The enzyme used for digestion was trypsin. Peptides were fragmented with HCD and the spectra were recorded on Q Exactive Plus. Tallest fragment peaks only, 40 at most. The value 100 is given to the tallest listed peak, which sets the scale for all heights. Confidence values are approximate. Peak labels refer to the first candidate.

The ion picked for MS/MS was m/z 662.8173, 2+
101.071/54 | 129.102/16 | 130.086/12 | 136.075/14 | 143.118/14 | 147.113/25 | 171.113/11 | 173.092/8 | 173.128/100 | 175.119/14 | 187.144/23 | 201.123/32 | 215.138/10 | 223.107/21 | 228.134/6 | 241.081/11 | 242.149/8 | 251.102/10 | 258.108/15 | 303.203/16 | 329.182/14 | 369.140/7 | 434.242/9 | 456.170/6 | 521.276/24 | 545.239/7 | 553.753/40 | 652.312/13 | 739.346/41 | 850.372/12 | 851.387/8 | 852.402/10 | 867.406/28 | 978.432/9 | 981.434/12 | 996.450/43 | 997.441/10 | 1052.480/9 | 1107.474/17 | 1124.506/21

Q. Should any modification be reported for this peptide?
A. Negative.

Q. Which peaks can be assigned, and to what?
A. y1 = 147.113 | y3 = 303.203 | y4 = 434.242 | y5 = 521.276 | y6 = 652.312 | y7 = 739.346 | y8 = 867.406 | y9 = 996.450 | y10 = 1124.506 | b2 = 201.123 | b3 = 329.182 | y1-H2O = 129.102 | y1-NH3 = 130.086 | y8-NH3 = 850.372 | y9-H2O = 978.432 | y10-NH3 = 1107.474 | y10-H2O 2+ = 553.753 | a2 = 173.128 | internal-LQ = 242.149 | internal-QE = 258.108 | immonium Q = 101.071

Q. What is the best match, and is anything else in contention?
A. SLQEQSMSMGVK
Confidence: very strong

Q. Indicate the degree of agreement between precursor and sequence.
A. The theoretical value, m/z 662.8154, yields a relative error of +2.8 ppm.

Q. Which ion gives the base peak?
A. m/z: 173.128 | Ion: a2 | Description: the first 2 residues (SL), charge 1+, minus CO

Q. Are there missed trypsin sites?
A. None were missed.

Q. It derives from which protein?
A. Vacuolar protein sorting-associated protein 52 A (Mp_6g21530, A0AAF6BUK5), residues 134 to 145 (other genes whose proteins hold it: 1).